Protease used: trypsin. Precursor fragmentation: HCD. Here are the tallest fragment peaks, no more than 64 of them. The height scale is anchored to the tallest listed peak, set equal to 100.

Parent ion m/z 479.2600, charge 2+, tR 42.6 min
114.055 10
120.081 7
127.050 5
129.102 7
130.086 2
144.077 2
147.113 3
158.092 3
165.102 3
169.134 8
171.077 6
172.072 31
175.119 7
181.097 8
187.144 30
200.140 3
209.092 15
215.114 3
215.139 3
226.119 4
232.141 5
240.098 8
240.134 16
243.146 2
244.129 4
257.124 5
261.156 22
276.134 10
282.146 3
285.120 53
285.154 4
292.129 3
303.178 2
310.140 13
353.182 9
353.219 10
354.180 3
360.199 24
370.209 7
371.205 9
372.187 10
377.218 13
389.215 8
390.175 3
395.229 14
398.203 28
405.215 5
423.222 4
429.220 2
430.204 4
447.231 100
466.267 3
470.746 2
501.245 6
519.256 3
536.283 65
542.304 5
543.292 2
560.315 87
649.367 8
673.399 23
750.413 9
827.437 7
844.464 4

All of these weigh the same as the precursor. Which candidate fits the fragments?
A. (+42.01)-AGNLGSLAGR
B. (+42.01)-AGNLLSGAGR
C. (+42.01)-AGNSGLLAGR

Answer: B

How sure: secure
Ions assigned: y1 175.119, y2 232.141, y3 303.178, y4 360.199, y5 447.231, y6 560.315, y7 673.399, y9 844.464, b1 114.055, b2 171.077, b3 285.120, b4 398.203, y1-NH3 158.092, y2-NH3 215.114, y5-H2O 429.220, y5-NH3 430.204, y6-H2O 542.304, y6-NH3 543.292, y9-NH3 827.437, a3 257.124, a4 370.209, prec-NH3++ 470.746, internal-GN-CO 144.077, internal-GN 172.072, internal-GNL 285.154